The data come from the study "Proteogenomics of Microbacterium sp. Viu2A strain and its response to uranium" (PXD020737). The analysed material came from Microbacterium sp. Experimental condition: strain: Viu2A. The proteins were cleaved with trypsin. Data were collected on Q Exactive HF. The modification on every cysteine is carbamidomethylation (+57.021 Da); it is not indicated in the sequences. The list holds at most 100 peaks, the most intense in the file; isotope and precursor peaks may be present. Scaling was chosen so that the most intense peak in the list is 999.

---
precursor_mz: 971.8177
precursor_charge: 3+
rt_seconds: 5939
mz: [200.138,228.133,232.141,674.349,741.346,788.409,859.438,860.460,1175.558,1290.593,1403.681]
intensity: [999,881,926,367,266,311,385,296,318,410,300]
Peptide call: NIANQEANLIEQTALDTNTANSNAGIGR
Probability correct: 0.90
Formula: C118H197N39O47
Theoretical neutral mass: 2912.4224 Da
Backbone bonds with an ion: 9 of 27
Observed mass: 2912.431 Da
Residues whose order the peaks leave open: N1-I2, A3-A7, N8-A14, T17-T19, S22-I26, G27-R28
Assigned peaks: 200.138: a(2) | 232.141: y(2) | 228.133: b(2) | 1290.593: y(13) | 859.438: y(9) | 674.349: y(7) | 1175.558: y(12) | 788.409: y(8) | 1403.681: y(14) | 741.346: b(7)